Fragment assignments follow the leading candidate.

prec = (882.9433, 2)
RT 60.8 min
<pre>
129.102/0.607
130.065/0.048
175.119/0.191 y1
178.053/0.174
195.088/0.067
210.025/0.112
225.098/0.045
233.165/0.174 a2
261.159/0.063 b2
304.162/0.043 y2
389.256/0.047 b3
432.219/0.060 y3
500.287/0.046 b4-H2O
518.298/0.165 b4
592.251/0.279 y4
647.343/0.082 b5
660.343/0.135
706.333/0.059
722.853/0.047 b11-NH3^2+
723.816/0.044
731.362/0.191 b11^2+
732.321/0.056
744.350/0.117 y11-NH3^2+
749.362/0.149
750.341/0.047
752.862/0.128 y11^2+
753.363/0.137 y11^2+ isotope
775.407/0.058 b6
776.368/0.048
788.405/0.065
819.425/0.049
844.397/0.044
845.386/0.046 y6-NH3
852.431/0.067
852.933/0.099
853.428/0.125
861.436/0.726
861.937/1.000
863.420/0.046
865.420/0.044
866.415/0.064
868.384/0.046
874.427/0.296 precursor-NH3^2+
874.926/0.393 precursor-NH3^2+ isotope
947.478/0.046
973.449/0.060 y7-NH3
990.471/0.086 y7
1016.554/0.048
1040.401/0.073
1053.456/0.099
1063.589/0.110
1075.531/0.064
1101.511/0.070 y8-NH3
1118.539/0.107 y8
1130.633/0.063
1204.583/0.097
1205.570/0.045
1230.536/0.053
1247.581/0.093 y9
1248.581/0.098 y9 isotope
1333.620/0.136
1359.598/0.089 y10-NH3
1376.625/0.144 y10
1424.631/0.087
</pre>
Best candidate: FLKEEQQLR(cit)C(cam)QER (likely); FLKEEQQ(deam)LRC(cam)QER (unlikely)
Species: Homo sapiens; Neutral mass: 1763.872 Da

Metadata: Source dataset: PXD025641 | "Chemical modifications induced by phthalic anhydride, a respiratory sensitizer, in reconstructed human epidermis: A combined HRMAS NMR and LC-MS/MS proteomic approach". The analysed material came from Homo sapiens. Experimental condition: material: reconstructed human epidermis. Enzymatic digestion was performed using trypsin. Acquisition was done on Q Exactive HF.